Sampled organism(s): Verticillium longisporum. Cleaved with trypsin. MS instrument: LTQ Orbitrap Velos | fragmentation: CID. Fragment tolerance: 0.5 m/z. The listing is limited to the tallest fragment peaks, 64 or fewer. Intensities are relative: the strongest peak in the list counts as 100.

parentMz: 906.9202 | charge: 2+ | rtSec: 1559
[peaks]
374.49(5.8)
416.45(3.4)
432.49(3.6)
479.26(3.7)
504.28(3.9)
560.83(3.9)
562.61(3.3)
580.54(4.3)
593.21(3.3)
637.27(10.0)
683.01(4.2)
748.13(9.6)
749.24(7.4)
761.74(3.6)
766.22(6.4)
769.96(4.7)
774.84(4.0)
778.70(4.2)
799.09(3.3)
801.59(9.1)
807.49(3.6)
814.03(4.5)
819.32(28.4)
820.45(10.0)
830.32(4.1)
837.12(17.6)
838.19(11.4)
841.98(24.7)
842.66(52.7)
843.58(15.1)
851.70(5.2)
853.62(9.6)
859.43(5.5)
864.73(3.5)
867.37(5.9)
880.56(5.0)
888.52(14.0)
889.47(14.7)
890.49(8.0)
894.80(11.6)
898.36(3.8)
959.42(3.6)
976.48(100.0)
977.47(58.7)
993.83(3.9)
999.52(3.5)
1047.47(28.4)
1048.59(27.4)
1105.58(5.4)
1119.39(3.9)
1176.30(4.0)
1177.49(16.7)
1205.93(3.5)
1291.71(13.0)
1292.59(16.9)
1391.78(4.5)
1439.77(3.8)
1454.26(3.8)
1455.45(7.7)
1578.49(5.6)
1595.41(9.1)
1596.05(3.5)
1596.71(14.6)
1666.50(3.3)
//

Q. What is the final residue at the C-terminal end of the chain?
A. K, lysine.

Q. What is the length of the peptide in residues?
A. It has 18 residues.

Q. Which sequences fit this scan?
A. SVATYDEAPEM(ox)SAAGVAK
Probability: 99%

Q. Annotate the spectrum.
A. 976.48 y_10, 1047.47 y_11, 1291.71 y_13, 814.03 y_16^2+, 637.27 b_6, 766.22 b_7, 837.12 b_8, 1439.77 b_14, 1666.50 b_17, 959.42 y_10-NH3, 504.28 b_5-H2O, 748.13 b_7-H2O, 819.32 b_8-H2O, 820.45 b_8-H2O M+1, 838.19 b_8 M+1, 977.47 y_10 M+1

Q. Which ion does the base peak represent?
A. At m/z 976.48: y_10, corresponding to the last 10 residues (PEMSAAGVAK), charge 1+.

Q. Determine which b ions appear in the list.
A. b6, b7, b8, b14 and b17.